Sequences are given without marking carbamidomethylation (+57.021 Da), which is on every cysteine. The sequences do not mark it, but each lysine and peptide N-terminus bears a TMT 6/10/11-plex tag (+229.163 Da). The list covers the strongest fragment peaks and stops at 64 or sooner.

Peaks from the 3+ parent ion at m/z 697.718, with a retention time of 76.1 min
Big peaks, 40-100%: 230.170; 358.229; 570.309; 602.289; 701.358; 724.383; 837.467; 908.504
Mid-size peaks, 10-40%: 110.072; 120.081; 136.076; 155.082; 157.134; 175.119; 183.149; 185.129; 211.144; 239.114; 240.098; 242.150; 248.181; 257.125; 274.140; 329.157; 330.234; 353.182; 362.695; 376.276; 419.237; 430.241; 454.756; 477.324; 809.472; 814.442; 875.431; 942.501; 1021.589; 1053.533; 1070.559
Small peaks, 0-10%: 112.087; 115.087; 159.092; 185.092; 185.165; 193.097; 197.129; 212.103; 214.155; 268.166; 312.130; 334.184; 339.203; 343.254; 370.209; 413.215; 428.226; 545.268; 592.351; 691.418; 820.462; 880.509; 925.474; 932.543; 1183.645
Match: QPDPGLALQQLVGDRPSA
Confidence: 99%
Alternatives: none
Calculated mass: 2090.1323 Da
Matched intensity: 69%
Cleavages seen: 13 of 17
Taxon: Synechococcus elongatus
Assignments: 274.140 [y3] | 430.241 [y4] | 545.268 [y5] | 602.289 [y6] | 701.358 [y7] | 814.442 [y8] | 942.501 [y9] | 1070.559 [y10] | 1183.645 [y11] | 358.229 [b1] | 570.309 [b3] | 724.383 [b5] | 837.467 [b6] | 908.504 [b7] | 1021.589 [b8] | 413.215 [y4-NH3] | 925.474 [y9-NH3] | 1053.533 [y10-NH3] | 330.234 [a1] | 809.472 [a6] | 880.509 [a7] | 155.082 [PG internal] | 157.134 [LA-CO internal] | 185.092 [PS internal] | 185.129 [LA internal] | 214.155 [LQ-CO internal] | 242.150 [LQ internal] | 257.125 [QQ internal] | 268.166 [PGL internal] | 329.157 [GDR internal] | 339.203 [PGLA internal] | 370.209 [LQQ internal] | 428.226 [VGDR internal] | 112.087 [imm R-NH3] | 230.170 [tag ion]

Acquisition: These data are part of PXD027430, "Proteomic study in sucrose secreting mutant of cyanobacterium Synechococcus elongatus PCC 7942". The analysed material came from Synechococcus elongatus PCC 7942 = FACHB-805. Sample conditions: strain: PCC 7942. The protein sample was treated with trypsin for digestion. MS/MS acquired on Q Exactive HF.